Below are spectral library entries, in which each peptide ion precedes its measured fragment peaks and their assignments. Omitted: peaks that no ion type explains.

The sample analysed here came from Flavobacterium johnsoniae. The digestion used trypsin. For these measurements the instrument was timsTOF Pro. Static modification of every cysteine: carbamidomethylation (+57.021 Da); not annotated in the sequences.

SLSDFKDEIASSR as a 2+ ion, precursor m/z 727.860
[349.184, 18] = y3
[627.800, 47] = y11++
[662.350, 46] = y6
[719.358, 14] = prec-NH3++
[719.855, 14] = prec-NH3++ 13C
[777.373, 37] = y7
[905.471, 35] = y8
[1052.535, 26] = y9
[1454.712, 999] = prec
Estimated confidence: 99%

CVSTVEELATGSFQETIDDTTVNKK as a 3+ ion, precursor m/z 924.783
[232.108, 143] = a2
[259.091, 33] = int(EE)
[260.108, 62] = b2
[329.122, 34] = b3-H2O
[347.137, 84] = b3
[387.221, 15] = int(VSTV)
[430.175, 219] = b4-H2O
[448.186, 20] = b4
[488.315, 16] = y4
[517.276, 29] = y9++
[529.241, 271] = b5-H2O
[547.256, 113] = b5
[589.357, 16] = y5
[632.322, 17] = y11++
[658.282, 55] = b6-H2O
[676.292, 43] = b6
[690.418, 25] = y6
[787.328, 43] = b7-H2O
[805.342, 97] = b7
[805.435, 23] = y7
[871.433, 16] = y24+++
[900.422, 30] = b8-H2O
[984.512, 16] = y18++
[1049.027, 48] = y19++
[1049.524, 115] = y19++ 13C
[1105.031, 30] = y20-NH3++
[1129.520, 30] = b11-H2O
[1134.607, 45] = y10
[1163.078, 69] = y21++
[1163.582, 114] = y21++ 13C
[1213.603, 71] = y22++
[1682.840, 62] = y15
[1783.869, 118] = y16
[1854.901, 177] = y17
[1967.973, 100] = y18
[2226.074, 824] = y20
[2496.215, 95] = y23-NH3
[2513.226, 999] = y23
Estimated confidence: 99%

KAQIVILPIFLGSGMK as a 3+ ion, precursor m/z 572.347
[317.164, 80] = y3-H2O
[383.761, 20] = b7++
[412.255, 86] = int(AQIV)
[441.282, 143] = b4
[471.295, 97] = int(LPIF)
[475.261, 865] = y9++
[479.228, 192] = y5
[512.353, 80] = a5
[540.347, 401] = b5
[592.313, 59] = y6
[625.440, 84] = a6
[653.439, 999] = b6
[722.362, 46] = y7-NH3
[739.379, 668] = y7
[748.504, 101] = b7-H2O
[766.522, 196] = b7
[852.463, 172] = y8
[949.511, 386] = y9
[976.663, 62] = b9
[1062.608, 62] = y10
Estimated confidence: 99%

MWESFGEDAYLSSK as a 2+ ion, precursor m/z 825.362
[290.131, 567] = a2
[318.123, 655] = b2
[321.177, 149] = y3
[348.192, 158] = int(AYL)
[419.170, 80] = a3
[434.269, 277] = y4
[447.169, 553] = b3
[534.206, 186] = b4
[663.264, 109] = b5-H2O
[681.261, 155] = b5
[720.290, 74] = b6-H2O
[759.850, 67] = y13++
[783.394, 74] = y7
[816.346, 71] = prec-H2O++
[816.844, 147] = prec-NH3++
[969.451, 999] = y9
[1116.522, 161] = y10
[1203.547, 873] = y11
[1315.579, 123] = y12-NH3
[1332.603, 210] = y12
Estimated confidence: 99%

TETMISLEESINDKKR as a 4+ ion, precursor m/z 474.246
[231.096, 141] = b2
[332.145, 412] = b3
[430.749, 191] = y7++
[431.305, 353] = y3
[486.263, 218] = y8-H2O++
[546.343, 350] = y4
[558.252, 71] = b5-H2O
[559.791, 264] = y9++
[576.275, 181] = b5
[645.295, 240] = b6-H2O
[659.843, 240] = y11++
[660.381, 999] = y5
[773.472, 65] = y6
[860.492, 86] = y7
[989.547, 132] = y8
[990.559, 148] = y8 13C
[1118.589, 126] = y9
Estimated confidence: 99%